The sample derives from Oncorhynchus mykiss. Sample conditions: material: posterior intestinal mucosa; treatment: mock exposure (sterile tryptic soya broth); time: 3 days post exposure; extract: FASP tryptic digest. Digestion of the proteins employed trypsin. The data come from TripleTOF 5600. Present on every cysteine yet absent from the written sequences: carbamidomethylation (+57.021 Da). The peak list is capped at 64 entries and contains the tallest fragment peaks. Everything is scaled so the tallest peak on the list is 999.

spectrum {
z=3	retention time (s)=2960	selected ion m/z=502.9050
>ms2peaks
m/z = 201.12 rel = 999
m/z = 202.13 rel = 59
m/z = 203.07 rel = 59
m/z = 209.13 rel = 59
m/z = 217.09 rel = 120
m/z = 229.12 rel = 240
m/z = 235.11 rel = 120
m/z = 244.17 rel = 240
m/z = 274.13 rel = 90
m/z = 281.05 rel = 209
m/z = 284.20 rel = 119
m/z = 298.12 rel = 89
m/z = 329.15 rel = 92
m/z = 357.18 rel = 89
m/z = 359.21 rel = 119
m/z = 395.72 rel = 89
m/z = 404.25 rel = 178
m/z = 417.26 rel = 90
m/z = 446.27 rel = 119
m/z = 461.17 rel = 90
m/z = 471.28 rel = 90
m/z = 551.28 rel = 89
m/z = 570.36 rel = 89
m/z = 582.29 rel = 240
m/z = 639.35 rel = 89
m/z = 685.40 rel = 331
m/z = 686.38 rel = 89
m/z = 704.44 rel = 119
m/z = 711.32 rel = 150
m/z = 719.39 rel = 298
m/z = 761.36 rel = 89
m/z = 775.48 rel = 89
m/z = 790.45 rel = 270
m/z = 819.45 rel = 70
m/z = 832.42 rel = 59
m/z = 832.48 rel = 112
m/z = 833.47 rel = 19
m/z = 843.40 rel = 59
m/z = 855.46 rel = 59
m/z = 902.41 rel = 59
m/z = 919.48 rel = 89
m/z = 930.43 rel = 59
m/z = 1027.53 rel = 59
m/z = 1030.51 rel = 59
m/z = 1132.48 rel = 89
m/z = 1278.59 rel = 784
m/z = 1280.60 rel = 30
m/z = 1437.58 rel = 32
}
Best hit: DLDDEESWIKEK 0.90
Calculated monoisotopic mass: 1505.6886 Da; Precursor mass error: +3.1 ppm; Bonds covered: 5 of 11; Observed mass: 1505.693 Da; Order not fixed by the main ion series: D1-L2, D4-E5, S7-I9, K10-K12
Peak assignments: 404.25 [y(3)], 790.45 [y(6)], 395.72 [y(6)^2], 919.48 [y(7)], 582.29 [y(9)^2], 1278.59 [y(10)], 229.12 [b(2)], 685.40 [y(5)-H2O], 686.38 [y(5)-NH3], 1030.51 [y(8)-H2O], 201.12 [a(2)]